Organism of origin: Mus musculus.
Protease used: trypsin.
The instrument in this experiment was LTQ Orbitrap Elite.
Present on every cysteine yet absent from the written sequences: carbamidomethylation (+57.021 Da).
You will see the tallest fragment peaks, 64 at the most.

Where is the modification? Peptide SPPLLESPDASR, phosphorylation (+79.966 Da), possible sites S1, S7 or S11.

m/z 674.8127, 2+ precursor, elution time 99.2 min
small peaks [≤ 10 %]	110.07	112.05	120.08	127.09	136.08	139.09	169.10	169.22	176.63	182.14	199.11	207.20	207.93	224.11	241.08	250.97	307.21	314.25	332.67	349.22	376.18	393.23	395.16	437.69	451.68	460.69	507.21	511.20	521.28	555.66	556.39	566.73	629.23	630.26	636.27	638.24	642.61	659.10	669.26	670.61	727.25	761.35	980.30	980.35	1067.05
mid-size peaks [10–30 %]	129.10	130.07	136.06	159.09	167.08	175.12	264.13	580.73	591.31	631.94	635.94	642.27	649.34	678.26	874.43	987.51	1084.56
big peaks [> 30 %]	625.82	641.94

The modification resides on S1; written in full, S[Phospho]PPLLESPDASR. S1 fits y8 at 874.43, y9 at 987.51 and y10 at 1084.56; the alternative, S7, fails to. Supporting ion data: y8 at 874.43, y9 at 987.51 and y10 at 1084.56. Fit: S1, not S11.

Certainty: firm
Ion assignments:
| m/z | ion |
|---|---|
| 175.12 | y1 |
| 761.35 | y7 |
| 874.43 | y8 |
| 987.51 | y9 |
| 1084.56 | y10 |
| 591.31 | y11++ |
| 167.08 | b2-H3PO4 |
| 264.13 | b3-H3PO4 |
| 625.82 | prec-H3PO4++ |